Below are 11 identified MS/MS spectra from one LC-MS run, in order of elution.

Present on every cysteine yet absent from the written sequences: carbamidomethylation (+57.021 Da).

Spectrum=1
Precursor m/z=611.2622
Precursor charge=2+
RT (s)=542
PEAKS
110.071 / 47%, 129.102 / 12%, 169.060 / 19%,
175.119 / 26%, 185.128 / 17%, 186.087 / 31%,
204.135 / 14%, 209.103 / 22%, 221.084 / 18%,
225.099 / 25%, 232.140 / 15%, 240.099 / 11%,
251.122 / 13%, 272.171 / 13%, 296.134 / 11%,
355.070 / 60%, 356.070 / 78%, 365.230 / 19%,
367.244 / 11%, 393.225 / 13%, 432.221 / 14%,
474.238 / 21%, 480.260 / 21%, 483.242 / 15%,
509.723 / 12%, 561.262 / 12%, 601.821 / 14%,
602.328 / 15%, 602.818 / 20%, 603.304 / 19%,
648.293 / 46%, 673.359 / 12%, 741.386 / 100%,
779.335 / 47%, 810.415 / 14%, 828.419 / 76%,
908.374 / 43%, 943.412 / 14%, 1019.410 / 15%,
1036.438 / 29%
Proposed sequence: GQQEMSEAEGR (confidence 0.99)
Modified residues: none
Mass error: +0.6 ppm
Taxon: Bos taurus
Order not shown by the fragments: G1-Q2, A8-E9
Peak identities: b2-NH3 (169.06), y1 (175.12), b2 (186.09), y2 (232.14), b3-H2O (296.13), y4 (432.22), y5 (561.26), y6 (648.29), y7 (779.34), y8 (908.37), y9-NH3 (1019.41), y9 (1036.44)
Further peaks fit a co-eluting peptide: LAAHSPEATAPR, 2+, precursor 610.82. Ions: b2 (185.13), y2 (272.17), b4 (393.23), b5 (480.26), y7 (741.39), y8 (828.42)

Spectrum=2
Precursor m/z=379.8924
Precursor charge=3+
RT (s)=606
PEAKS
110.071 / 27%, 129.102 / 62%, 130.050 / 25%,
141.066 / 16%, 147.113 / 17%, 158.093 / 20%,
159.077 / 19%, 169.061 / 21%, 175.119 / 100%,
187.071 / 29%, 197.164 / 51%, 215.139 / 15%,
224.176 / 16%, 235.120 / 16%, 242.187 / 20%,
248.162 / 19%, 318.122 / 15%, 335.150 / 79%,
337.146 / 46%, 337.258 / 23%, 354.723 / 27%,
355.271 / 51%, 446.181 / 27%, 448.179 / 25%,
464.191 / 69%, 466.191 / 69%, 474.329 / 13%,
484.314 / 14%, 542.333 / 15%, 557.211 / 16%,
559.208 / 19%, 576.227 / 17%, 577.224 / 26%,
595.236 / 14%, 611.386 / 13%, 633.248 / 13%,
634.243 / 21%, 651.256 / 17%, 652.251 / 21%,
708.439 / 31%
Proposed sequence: KATEPHLLTK (confidence 0.90)
Modified residues: none
Mass error: +0.0 ppm
Taxon: Bos taurus
Order not shown by the fragments: K1-E4
Peak identities: H immonium (110.07), y1-H2O (129.10), y1 (147.11), y2 (248.16), y6^2 (354.72), y4 (474.33), y5 (611.39), y6 (708.44)

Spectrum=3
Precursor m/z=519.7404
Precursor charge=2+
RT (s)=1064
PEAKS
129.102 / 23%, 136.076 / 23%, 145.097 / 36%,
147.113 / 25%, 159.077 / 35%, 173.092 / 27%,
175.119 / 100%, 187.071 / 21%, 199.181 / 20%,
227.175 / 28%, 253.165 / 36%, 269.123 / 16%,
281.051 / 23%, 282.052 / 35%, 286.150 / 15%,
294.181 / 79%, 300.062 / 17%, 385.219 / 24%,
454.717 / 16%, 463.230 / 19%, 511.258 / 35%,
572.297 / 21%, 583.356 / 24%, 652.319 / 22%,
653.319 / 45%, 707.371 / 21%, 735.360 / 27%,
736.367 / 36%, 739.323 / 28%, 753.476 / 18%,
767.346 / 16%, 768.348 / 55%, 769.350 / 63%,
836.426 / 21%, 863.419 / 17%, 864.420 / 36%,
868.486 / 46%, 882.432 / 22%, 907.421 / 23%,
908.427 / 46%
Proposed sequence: DALNDYEAK (confidence 0.90)
Modified residues: none
Mass error: -0.3 ppm
Taxon: Bos taurus
Order not shown by the fragments: D1-A2, N4-A8
Peak identities: y1-H2O (129.10), Y immonium (136.08), y1 (147.11), a2 (159.08), b2 (187.07), y6 (739.32)

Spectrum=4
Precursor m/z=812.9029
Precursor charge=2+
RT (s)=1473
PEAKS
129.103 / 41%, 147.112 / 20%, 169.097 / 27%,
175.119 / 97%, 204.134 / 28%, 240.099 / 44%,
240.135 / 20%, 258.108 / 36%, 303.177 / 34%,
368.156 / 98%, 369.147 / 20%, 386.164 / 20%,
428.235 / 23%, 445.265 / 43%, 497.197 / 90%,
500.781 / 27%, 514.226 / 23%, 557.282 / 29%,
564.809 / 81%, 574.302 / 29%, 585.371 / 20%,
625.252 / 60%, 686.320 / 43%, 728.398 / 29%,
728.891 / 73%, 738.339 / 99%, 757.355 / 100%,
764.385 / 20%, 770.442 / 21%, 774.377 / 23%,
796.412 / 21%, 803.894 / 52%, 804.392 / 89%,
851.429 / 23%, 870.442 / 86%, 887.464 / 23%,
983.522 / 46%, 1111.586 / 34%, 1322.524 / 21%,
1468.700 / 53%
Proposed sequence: [Gln->pyro-Glu]-QQQEQLLAEENRR (confidence 0.99)
Modified residues: cyclisation to pyroglutamate on the N-terminus
Mass error: -3.2 ppm
Taxon: Bos taurus
Order not shown by the fragments: Q1-Q2, A8-E9, N11-R12
Peak identities: y1 (175.12), b2 (240.10), int(QE) (258.11), b3 (368.16), int(QQE) (386.16), y3-NH3 (428.24), y3 (445.27), b4 (497.20), y8^2 (500.78), int(QQEQ) (514.23), y4-NH3 (557.28), y9^2 (564.81), y4 (574.30), b5 (625.25), y5-NH3 (686.32), b6 (738.34), y6-NH3 (757.36), y6 (774.38), prec-H2O^2 (803.89), prec-NH3^2 (804.39), b7 (851.43), y7-NH3 (870.44), y7 (887.46), y8-NH3 (983.52), y9-NH3 (1111.59)

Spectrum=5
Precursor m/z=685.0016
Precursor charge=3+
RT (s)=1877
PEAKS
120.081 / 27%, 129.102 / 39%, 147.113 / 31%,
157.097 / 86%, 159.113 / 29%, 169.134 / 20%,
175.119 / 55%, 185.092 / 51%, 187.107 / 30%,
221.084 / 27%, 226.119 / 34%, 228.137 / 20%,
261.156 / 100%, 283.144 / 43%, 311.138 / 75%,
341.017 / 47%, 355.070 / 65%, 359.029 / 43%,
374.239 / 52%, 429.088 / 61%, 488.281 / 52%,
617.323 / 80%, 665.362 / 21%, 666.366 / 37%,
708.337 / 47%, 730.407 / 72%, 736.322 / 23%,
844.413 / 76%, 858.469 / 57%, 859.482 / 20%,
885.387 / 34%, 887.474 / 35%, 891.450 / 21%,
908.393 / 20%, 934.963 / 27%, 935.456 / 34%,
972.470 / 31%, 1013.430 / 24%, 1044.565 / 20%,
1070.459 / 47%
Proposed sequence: SPPGPHYETTQQLEALER (confidence 0.90)
Modified residues: none
Mass error: -4.0 ppm
Taxon: Bos taurus
Order not shown by the fragments: S1-P2, P3-Q11, A15-E17
Peak identities: a2 (157.10), y1 (175.12), b2 (185.09), y4 (488.28), y5 (617.32), y6 (730.41), y7 (858.47), y16^2 (934.96)

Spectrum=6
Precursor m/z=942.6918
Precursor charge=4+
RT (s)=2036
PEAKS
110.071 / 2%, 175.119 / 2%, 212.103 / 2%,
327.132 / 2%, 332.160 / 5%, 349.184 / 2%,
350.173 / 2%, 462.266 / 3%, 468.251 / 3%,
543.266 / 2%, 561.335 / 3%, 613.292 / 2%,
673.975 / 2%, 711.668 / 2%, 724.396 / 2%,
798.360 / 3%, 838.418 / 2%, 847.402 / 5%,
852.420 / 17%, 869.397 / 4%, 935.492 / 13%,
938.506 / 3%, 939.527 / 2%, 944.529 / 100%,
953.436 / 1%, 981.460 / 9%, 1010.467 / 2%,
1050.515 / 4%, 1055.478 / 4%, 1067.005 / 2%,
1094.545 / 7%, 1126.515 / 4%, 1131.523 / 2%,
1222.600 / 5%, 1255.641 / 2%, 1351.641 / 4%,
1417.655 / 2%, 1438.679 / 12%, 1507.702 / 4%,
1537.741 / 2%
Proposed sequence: HGGYKPTDEHKTDLNPDNLQGGDDLDPNYVLSSR (confidence 0.90)
Modified residues: none
Mass error: -2.1 ppm
Taxon: Bos taurus
Order not shown by the fragments: H1-K5, P6-T12, D13-N15, P16-D17, G21-L25, P27-N28
Peak identities: H immonium (110.07), y1 (175.12), int(NPD) (327.13), y3-NH3 (332.16), y3 (349.18), y4 (462.27), y8^2 (468.25), b5 (543.27), y5 (561.34), b18^3 (673.98), b19^3 (711.67), y6 (724.40), b15^2 (847.40), y8 (935.49), b17^2 (953.44), b18^2 (1010.47), y9 (1050.52), b19^2 (1067.01), b12 (1351.64), y14 (1507.70)

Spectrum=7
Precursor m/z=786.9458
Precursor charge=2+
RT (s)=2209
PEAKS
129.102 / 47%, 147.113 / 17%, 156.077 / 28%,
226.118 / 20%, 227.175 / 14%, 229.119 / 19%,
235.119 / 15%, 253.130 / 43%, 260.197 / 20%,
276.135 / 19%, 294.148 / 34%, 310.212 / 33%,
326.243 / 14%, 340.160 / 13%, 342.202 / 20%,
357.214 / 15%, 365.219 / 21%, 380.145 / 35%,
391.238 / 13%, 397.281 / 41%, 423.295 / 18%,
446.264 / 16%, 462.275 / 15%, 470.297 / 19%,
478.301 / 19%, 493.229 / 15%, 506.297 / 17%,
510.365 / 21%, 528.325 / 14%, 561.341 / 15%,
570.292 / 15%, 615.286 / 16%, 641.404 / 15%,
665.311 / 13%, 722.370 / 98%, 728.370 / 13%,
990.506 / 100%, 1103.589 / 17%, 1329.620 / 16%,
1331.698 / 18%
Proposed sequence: IKDLLPDGSLSSSIK (confidence 0.90)
Modified residues: none
Mass error: +0.0 ppm
Order not shown by the fragments: I1-K2, P6-S13
Peak identities: y1-H2O (129.10), y1 (147.11), y2 (260.20), int(DLL) (342.20), b3 (357.21), b4 (470.30), y10 (990.51), y11 (1103.59), y13 (1331.70)

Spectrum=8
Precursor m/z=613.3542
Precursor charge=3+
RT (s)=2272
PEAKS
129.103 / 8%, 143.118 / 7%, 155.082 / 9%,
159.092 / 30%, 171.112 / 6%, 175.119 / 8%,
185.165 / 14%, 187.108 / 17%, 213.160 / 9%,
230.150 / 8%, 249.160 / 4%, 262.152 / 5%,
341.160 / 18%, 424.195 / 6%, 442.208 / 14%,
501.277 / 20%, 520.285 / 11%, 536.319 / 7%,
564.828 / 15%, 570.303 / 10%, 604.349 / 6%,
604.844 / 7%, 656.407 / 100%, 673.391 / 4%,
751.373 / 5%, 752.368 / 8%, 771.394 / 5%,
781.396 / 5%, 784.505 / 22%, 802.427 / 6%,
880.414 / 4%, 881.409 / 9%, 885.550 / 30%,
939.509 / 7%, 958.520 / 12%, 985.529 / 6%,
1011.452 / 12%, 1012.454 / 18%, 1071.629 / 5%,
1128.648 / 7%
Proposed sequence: GLEEKPTIALATIPAASR (confidence 0.90)
Modified residues: none
Mass error: +5.4 ppm
Taxon: Bos taurus
Order not shown by the fragments: G1-L2, E3-A9, L10-I13, P14-A16
Peak identities: a2 (143.12), b2 (171.11), y1 (175.12), y2 (262.15), y5 (501.28), b9 (939.51)

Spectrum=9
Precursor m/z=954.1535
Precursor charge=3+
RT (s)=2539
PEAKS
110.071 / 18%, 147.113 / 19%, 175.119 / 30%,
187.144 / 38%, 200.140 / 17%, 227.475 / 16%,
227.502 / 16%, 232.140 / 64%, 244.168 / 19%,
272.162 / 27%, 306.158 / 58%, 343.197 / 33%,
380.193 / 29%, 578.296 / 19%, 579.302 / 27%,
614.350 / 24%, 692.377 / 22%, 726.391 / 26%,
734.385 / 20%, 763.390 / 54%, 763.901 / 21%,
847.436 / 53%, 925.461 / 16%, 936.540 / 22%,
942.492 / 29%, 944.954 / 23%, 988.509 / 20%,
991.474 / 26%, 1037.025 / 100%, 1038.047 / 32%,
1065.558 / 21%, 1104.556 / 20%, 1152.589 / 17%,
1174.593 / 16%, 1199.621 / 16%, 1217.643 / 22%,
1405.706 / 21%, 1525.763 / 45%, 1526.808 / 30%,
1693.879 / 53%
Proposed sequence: TLGAVDSSGPPGQPAPASASAVHASLLDMR (confidence 0.90)
Modified residues: none
Mass error: +7.0 ppm
Taxon: Bos taurus
Order not shown by the fragments: T1-G3, V5-D6, P11-Q13, P14-A15, P16-A19, S20-V22, H23-A24, S25-D28
Peak identities: H immonium (110.07), y1 (175.12), a2 (187.14), a3 (244.17), b3 (272.16), y2 (306.16), b4 (343.20), int(PPGQ) (380.19), y6 (734.39), y15^2 (763.39), y17^2 (847.44), y8-NH3 (925.46), y8 (942.49), y20^2 (988.51), y21^2 (1037.03), y22^2 (1065.56), y24^2 (1152.59), y11 (1199.62), y15 (1525.76), y17 (1693.88)

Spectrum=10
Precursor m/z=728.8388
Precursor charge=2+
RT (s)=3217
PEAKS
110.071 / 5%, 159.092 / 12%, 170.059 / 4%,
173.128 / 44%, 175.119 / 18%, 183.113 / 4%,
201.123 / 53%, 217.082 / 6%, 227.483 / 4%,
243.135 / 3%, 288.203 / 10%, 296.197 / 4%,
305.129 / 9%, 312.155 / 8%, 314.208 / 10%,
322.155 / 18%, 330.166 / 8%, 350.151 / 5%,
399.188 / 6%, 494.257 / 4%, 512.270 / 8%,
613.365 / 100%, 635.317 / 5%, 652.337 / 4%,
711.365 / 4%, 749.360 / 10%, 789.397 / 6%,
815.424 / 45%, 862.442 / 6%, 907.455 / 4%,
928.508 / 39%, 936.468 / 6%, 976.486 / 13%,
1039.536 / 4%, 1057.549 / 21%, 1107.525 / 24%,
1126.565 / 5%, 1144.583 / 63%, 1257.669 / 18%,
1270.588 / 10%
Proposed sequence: WYMNLNSLMER (confidence 0.99)
Modified residues: none
Mass error: -0.6 ppm
Taxon: Bos taurus
Order not shown by the fragments: S7-E10
Peak identities: W immonium (159.09), y1 (175.12), a2 (322.16), b2 (350.15), y5 (635.32), y6 (749.36), y7 (862.44), y8 (976.49), y9 (1107.53), y10 (1270.59)

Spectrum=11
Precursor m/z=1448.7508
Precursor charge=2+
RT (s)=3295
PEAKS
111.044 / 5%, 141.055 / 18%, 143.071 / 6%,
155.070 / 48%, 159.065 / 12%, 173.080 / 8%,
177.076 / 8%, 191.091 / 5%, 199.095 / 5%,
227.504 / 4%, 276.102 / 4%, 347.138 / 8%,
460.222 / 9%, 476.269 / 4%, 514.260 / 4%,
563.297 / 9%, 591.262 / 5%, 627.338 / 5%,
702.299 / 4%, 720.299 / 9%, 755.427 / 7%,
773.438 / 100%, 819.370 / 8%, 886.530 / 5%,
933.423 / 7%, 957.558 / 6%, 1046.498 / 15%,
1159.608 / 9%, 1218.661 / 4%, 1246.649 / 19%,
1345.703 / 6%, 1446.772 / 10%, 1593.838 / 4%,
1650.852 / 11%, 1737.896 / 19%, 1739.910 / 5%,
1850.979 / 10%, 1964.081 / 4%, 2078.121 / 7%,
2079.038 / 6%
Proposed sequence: SGMALMEVNLLSGFTVSSDAIPLSDTLK (confidence 0.90)
Modified residues: none
Mass error: +9.0 ppm
Taxon: Bos taurus
Order not shown by the fragments: S1-M3, S12-G13, S17-D19, P22-L23, D25-K28
Peak identities: b3 (276.10), b4 (347.14), b5 (460.22), y4 (476.27), y5 (563.30), b6 (591.26), int(PLSDTL) (627.34), b7-H2O (702.30), b7 (720.30), y7-H2O (755.43), y7 (773.44), b8 (819.37), y8 (886.53), b9 (933.42), y9 (957.56), b10 (1046.50), b11 (1159.61), y12 (1246.65), y13 (1345.70), y14 (1446.77), y15 (1593.84), b16 (1650.85), y17 (1737.90), y18 (1850.98), y19 (1964.08), y20 (2078.12)

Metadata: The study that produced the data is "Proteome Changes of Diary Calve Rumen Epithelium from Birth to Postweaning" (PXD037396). The sample comes from Bos taurus. Conditions of this sample: strain: Holstein; material: rumen epithelium. The digest was prepared with trypsin. MS instrument: Q Exactive HF | fragmentation: HCD.